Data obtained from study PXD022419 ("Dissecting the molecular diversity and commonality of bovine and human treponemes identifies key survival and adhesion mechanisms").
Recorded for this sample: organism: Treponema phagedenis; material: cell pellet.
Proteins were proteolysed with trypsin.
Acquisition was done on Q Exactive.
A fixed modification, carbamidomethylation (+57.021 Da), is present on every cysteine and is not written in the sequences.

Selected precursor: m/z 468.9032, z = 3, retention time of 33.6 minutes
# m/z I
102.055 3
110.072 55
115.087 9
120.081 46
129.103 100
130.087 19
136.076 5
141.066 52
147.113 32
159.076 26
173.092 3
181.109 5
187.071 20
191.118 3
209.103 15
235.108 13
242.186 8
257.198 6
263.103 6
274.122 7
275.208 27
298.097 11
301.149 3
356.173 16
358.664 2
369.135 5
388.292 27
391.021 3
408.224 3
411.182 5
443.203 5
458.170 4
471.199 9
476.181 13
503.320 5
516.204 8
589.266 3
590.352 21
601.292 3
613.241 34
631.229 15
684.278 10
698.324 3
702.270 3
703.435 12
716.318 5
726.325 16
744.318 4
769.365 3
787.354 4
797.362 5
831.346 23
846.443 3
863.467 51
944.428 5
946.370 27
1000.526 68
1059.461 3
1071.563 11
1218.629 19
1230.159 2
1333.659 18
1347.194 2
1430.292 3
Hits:
1) ADFAHCISDIKK	99%
PTMs: only the fixed ones | Formula: C61H97N17O19S | Monoisotopic mass: 1403.6867 Da | Mass error: +0.7 ppm | Share of listed intensity explained: 72% | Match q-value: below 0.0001
Ion assignments: {"147.113": "y1+", "275.208": "y2+", "388.292": "y3+", "503.320": "y4+", "590.352": "y5+", "703.435": "y6+", "863.467": "y7+", "1000.526": "y8+", "1071.563": "y9+", "1218.629": "y10+", "1333.659": "y11+", "187.071": "b2+", "702.270": "b6+", "129.103": "y1-H2O+", "130.087": "y1-NH3+", "257.198": "y2-H2O+", "846.443": "y7-NH3+", "159.076": "a2+", "181.109": "AH-CO internal", "209.103": "AH internal", "235.108": "DF-CO internal", "242.186": "IK internal", "263.103": "DF internal", "274.122": "CI internal", "298.097": "HC internal", "356.173": "FAH internal", "369.135": "AHC internal", "411.182": "HCI internal", "471.199": "DFAH internal", "476.181": "CISD internal", "516.204": "FAHC internal", "110.072": "immonium H", "120.081": "immonium F"}